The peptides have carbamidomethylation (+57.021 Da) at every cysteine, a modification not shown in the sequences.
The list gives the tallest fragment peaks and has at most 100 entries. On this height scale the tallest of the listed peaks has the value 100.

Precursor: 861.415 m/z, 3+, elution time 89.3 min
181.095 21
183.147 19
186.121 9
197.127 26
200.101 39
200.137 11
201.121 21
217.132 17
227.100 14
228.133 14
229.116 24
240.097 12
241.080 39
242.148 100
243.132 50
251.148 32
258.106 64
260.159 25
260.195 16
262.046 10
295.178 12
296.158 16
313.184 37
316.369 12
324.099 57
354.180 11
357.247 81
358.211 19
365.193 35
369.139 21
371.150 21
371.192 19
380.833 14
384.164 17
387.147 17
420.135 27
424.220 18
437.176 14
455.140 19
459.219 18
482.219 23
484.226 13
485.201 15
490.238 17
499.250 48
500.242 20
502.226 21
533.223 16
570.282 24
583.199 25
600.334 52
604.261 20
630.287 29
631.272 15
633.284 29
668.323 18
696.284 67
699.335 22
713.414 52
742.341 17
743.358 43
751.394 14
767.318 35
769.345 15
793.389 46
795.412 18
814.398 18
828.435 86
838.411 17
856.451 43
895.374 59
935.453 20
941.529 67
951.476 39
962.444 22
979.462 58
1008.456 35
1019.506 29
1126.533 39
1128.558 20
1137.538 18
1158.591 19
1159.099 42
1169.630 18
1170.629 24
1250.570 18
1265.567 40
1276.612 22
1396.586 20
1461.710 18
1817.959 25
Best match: YCMQLAQIQEMIGSVEEQLAQL, high
Modified residues: only the fixed ones | Chemical formula: C110H180N28O37S3 | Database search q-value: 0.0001 | Organism: Homo sapiens | Cleavage: one end was not made by the enzyme
Peak annotations: {"260.159": "y2", "324.099": "b2", "455.140": "b3", "583.199": "b4", "696.284": "b5", "767.318": "b6", "895.374": "b7", "1008.456": "b8", "1265.567": "b10", "1396.586": "b11", "242.148": "y2-H2O", "243.132": "y2-NH3", "313.184": "y3-H2O"}

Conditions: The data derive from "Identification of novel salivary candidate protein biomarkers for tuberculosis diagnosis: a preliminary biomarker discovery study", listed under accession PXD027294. The sample derives from Homo sapiens. Sample details: material: saliva. Enzyme used for proteolysis: trypsin. Measured on Q Exactive (HCD).